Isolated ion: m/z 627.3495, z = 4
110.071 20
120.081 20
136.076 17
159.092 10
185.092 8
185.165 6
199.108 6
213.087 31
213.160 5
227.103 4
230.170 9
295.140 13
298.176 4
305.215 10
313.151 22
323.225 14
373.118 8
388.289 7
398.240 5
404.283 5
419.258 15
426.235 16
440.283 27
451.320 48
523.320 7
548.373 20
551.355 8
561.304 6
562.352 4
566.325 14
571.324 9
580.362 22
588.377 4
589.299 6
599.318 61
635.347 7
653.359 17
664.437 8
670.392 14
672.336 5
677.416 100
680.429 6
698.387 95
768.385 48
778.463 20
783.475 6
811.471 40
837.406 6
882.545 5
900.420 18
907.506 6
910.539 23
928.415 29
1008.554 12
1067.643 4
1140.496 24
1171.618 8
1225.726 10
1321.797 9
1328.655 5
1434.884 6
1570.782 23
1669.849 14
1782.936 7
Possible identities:
1. [TMTpro]-YMVLVPSQLYTETPEK[TMTpro] (confidence 0.99)
Mods: a TMTpro tag on the N-terminus and a TMTpro tag on K16
Formula: C103[13C]14H186N20[15N]4O33S
Precursor error: +0.1 ppm
Explained intensity: 58%
Bond coverage: 11 of 15
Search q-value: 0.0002
Residues whose order the peaks leave open: Y1-M2, P6-L9
Ions assigned: 451.320 [y1], 580.362 [y2], 677.416 [y3], 778.463 [y4], 907.506 [y5], 1008.554 [y6], 1171.618 [y7], 599.318 [b2], 698.387 [b3], 811.471 [b4], 910.539 [b5], 562.352 [y2-H2O], 440.283 [a1], 571.324 [a2], 670.392 [a3], 783.475 [a4], 882.545 [a5], 185.092 [int(PS)], 185.165 [int(VL-CO)], 199.108 [int(TP)], 213.160 [int(VL)], 227.103 [int(PE)], 295.140 [int(PSQ-H2O)], 313.151 [int(PSQ)], 426.235 [int(PSQL)], 589.299 [int(PSQLY)], 136.076 [Y immonium], 305.215 [intact tag]

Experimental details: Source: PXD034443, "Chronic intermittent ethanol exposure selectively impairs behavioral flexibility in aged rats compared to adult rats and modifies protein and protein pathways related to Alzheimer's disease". Sample from Rattus norvegicus. Sample conditions: material: hippocampus; time: young adult (8 weeks old at start); tmt mix: ethanol gavage and water gavage rats; fraction: 14. Proteins were digested with trypsin. Analysis was carried out on Q Exactive HF.